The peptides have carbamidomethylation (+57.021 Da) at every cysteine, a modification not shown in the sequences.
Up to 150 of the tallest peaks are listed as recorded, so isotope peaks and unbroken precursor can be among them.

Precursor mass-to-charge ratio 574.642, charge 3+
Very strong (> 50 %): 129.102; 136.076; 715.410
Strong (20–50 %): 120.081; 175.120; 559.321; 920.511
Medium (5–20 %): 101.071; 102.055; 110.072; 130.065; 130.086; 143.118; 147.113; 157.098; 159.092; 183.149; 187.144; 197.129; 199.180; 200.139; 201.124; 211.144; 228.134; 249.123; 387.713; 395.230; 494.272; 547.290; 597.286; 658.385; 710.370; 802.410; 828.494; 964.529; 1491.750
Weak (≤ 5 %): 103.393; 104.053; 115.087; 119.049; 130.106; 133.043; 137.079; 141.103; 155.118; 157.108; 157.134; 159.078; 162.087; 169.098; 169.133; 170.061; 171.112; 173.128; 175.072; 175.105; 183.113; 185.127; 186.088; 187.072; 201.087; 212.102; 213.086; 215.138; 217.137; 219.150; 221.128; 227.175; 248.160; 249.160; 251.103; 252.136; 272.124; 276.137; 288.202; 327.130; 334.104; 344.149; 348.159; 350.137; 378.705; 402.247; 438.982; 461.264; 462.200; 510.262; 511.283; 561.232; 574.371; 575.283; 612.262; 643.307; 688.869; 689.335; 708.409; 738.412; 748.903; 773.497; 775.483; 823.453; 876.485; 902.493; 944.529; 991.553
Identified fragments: y1 = 147.113; y2 = 248.160; y3 = 395.230; y4 = 510.262; y5 = 597.286; y6 = 710.370; y7 = 823.453; y8 = 920.511; b3 = 228.134; b6 = 561.232; b7 = 689.335; b8 = 802.410; y1-H2O = 129.102; y1-NH3 = 130.086; y8-H2O = 902.493; b8-CH4SO = 738.412; a3 = 200.139; int. GEM[Oxidation] = 334.104; int. SDF = 350.137; int. GEM[Oxidation]K = 462.200; immonium E = 102.055; immonium M = 104.053; immonium F = 120.081; y1-H2O 13C = 130.106
Interpretation: GGLGEM[Oxidation]KIPLLSDFTK
Estimated probability: 99%
Calculated mass: 1720.9070 Da
Bonds covered: 11 of 15
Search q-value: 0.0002
Protein's organism: Trypanosoma brucei
Order taken from the database: G1-L3, G4-M6

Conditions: The specimen is from Trypanosoma brucei. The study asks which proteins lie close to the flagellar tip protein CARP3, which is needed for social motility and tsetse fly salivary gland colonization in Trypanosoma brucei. Experimental condition: material: cells; time: bloodstream form. Proteins were digested with trypsin. Analysis was carried out on Q Exactive. Fragment m/z values are singly charged equivalents where a charge could be assigned, and as recorded otherwise.